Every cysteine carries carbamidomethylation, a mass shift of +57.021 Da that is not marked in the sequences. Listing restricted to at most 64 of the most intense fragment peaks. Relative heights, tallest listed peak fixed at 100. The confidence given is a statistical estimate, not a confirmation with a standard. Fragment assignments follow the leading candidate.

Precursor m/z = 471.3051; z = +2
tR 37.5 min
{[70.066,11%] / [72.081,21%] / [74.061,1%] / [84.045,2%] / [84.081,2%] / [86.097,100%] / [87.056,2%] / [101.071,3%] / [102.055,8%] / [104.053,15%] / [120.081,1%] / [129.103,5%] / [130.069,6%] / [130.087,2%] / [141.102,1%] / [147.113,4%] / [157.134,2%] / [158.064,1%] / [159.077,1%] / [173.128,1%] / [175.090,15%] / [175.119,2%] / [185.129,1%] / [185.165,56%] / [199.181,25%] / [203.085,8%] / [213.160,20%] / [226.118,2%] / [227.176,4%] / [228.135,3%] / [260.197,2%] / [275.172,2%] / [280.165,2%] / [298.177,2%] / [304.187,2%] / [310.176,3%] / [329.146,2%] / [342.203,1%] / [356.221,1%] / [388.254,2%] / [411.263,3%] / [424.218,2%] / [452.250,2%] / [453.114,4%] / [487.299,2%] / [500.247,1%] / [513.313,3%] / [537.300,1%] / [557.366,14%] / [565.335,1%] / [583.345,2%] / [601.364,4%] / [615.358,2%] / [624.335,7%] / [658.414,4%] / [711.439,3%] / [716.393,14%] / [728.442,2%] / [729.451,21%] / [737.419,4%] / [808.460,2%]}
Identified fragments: 147.11 (y_1 +K), 260.20 (y_2 +I), 557.37 (y_5 +PSL), 658.41 (y_6 +T), 729.45 (y_7 +A), 213.16 (b_2 +LV), 129.10 (y_1-H2O), 130.09 (y_1-NH3), 711.44 (y_7-H2O), 356.22 (y_7-H2O(2+)), 185.17 (a_2), 280.17 (internal PSL-H2O), 298.18 (internal PSL), 411.26 (internal PSLI), 70.07 (imm(P)), 72.08 (imm(V)), 74.06 (imm(T)), 84.08 (imm(K-NH3)), 86.10 (imm(L/I))
Sequence: LVATPSLIK (confident, 98%)
Intensity explained: 62%
Organism: Synechocystis sp.
Order taken from the database: L1-V2, P5-L7
Apparently also in the isolation window: LIDVNLGAK, 2+, precursor 471.78. Ions: 227.18 (b_2), 275.17 (y_3), 342.20 (b_3), 388.25 (y_4), 601.36 (y_6), 716.39 (y_7)

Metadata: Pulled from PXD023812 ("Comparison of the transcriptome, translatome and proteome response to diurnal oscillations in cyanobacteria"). The biological source of the sample is Synechocystis sp. PCC 6803 substr. GT-I. Sample conditions: strain: PCC 6803 substrain GT-I; material: cells; medium: BG-11; setting: turbidostat photobioreactor, artificial day-night light regime, 7% CO2. Digestion was done with trypsin. The fragmentation method was HCD, and the measurements were made on Q Exactive HF.